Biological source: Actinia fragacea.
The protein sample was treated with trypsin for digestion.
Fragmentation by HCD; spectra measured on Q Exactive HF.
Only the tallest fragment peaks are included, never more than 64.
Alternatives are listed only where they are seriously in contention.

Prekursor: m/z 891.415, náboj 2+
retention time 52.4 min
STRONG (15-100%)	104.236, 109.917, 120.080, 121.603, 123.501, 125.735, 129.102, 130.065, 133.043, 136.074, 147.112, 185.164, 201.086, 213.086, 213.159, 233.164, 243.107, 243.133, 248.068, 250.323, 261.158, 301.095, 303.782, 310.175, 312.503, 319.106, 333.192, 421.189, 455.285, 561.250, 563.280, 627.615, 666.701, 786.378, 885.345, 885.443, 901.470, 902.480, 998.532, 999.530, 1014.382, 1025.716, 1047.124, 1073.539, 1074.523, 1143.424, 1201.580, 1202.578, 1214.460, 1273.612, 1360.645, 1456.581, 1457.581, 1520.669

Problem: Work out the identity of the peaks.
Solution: 147.112 y1, 310.175 y2, 885.345 y7, 1014.382 y8, 1143.424 y9, 1214.460 y10, 1456.581 y12, 213.159 b2, 455.285 b4, 129.102 y1-H2O, 185.164 a2, 136.074 imm. Y, 1457.581 y12 isotope

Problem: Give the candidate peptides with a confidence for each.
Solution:
1. LVIELAEEDDESEYK	99%

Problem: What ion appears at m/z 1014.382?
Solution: m/z 1014.382 is due to y8, that is, the last 8 residues (EDDESEYK), charge 1+.